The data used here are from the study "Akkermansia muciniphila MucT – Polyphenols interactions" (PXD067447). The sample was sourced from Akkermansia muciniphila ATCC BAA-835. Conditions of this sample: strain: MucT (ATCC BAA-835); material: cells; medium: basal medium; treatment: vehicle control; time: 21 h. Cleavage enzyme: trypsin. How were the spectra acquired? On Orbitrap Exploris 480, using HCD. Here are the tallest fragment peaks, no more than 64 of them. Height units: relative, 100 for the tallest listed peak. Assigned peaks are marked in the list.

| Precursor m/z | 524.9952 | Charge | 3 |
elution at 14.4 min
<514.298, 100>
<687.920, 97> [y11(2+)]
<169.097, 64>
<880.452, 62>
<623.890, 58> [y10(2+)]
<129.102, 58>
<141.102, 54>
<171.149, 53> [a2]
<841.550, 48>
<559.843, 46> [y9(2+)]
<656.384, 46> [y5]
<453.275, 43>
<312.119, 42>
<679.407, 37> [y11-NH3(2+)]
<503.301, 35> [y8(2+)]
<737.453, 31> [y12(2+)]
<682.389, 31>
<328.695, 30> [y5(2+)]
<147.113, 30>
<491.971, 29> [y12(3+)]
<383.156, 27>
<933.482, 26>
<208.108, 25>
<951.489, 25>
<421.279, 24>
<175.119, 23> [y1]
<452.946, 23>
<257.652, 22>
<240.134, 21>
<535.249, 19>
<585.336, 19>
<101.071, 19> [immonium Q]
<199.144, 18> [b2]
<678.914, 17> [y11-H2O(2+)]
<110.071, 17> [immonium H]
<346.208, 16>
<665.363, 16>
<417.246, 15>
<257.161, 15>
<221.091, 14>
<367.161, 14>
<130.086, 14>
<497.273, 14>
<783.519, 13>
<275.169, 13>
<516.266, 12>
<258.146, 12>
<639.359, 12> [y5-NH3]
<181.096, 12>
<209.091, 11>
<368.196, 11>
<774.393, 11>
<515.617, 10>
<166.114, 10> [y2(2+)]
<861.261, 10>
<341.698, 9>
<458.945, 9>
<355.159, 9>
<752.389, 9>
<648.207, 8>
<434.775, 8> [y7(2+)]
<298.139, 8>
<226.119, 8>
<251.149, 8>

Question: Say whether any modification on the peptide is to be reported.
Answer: Nope.

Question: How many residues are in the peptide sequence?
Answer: A total of 13 residues.

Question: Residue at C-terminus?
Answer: That is arginine (R).

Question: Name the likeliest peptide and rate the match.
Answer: VVQKLHLVPVERR
Est. probability: 99%